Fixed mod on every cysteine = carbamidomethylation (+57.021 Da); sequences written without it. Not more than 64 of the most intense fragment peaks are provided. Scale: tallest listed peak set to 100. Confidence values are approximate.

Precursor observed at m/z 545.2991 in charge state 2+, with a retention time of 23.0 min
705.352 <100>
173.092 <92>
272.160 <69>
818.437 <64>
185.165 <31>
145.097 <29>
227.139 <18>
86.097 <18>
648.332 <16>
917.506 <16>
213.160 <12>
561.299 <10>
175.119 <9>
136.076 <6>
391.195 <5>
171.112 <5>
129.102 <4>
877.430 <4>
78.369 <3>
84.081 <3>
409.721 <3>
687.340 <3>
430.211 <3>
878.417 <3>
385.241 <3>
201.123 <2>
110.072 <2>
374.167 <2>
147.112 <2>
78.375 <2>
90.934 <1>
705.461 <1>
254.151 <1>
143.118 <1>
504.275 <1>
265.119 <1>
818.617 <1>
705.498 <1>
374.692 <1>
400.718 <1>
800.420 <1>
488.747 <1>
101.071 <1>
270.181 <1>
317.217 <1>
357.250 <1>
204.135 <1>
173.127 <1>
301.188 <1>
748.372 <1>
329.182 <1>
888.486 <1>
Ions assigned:
y1 +R 175.119
y3 +SE 391.195
y4 +I 504.275
y5 +G 561.299
y6 +S 648.332
y7 +G 705.352
y8 +I 818.437
y8²⁺ 409.721
y9 +V 917.506
b2 +TA 173.092
b3 +V 272.160
b4 +I 385.241
y3-NH3 374.167
y7-H2O 687.340
y8-H2O 800.420
y8-H2O²⁺ 400.718
b3-H2O 254.151
a2 145.097
a4 357.250
AV-CO internal 143.118
AV internal 171.112
IS-CO internal 173.127
VI-CO internal 185.165
IS internal 201.123
VI internal 213.160
VIG internal 270.181
immonium L/I 86.097
Suggested sequence: TAVIGSGISER (secure)
Modified residues: none | Chemical formula: C45H80N14O17 | Calculated monoisotopic mass: 1088.5826 Da | Matched intensity: 88% | Cleavages seen: 8 of 10 | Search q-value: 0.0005 | Protein: Cytochrome b-c1 complex subunit 2, mitochondrial (PSYICH_LOCUS1411, A0A9P0G6Y1) | Protein positions: 213-223

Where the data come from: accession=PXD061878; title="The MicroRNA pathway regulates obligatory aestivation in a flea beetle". Sample origin: Psylliodes chrysocephalus. Digested with trypsin. The fragmentation method was HCD, and the measurements were made on Q Exactive.